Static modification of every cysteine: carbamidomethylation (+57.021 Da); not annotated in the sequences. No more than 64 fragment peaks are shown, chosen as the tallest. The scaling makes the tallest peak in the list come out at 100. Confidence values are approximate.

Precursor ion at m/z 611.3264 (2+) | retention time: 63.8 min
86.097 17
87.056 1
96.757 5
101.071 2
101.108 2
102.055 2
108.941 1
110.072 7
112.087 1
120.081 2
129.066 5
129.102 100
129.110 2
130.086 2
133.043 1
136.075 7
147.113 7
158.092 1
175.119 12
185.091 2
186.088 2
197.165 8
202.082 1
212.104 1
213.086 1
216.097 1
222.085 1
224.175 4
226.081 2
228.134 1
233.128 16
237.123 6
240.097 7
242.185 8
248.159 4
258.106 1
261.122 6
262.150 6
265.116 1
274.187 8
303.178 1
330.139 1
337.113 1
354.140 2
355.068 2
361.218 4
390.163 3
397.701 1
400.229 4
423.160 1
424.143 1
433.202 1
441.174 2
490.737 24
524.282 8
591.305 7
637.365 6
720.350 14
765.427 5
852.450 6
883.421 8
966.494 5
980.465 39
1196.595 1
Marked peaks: 175.119 y(1), 274.187 y(2), 591.305 y(5), 720.350 y(6), 883.421 y(7), 980.465 y(8), 490.737 y(8)^2, 242.185 b(2), 158.092 y(1)-NH3, 433.202 y(7)-H2O^2, 224.175 b(2)-H2O, 101.108 a(1), 390.163 internal-PYE, 86.097 imm. L/I, 102.055 imm. E, 112.087 imm. R-NH3, 136.075 imm. Y
ID: KIPYETSEVR
ID confidence: 0.99
Chemical formula: C54H88N14O18
Matched intensity: 38%
Protein match: DUF3456 domain-containing protein (TRIADDRAFT_33595, B3SCX2)
Position in protein: 47-56
Stretches of unproven order: K1-I2, T6-E8
Likely co-fragmented peptide: EQNSQIYVSR, charge 2, m/z 612.30; its peaks: 258.106 b(2), 262.150 y(2), 361.218 y(3), 524.282 y(4), 637.365 y(5), 765.427 y(6), 852.450 y(7), 966.494 y(8)

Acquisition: Sample organism: Trichoplax sp. H2. Metaproteomics of whole Trichoplax H2 animals hosting two intracellular bacterial symbionts. Pooled samples of 10 or 30 individuals were analysed to characterise symbiont physiology. No experimental contrast between conditions is designed. Recorded for this sample: material: whole animals. The peptides result from digestion with trypsin. MS instrument: Q Exactive | fragmentation: HCD.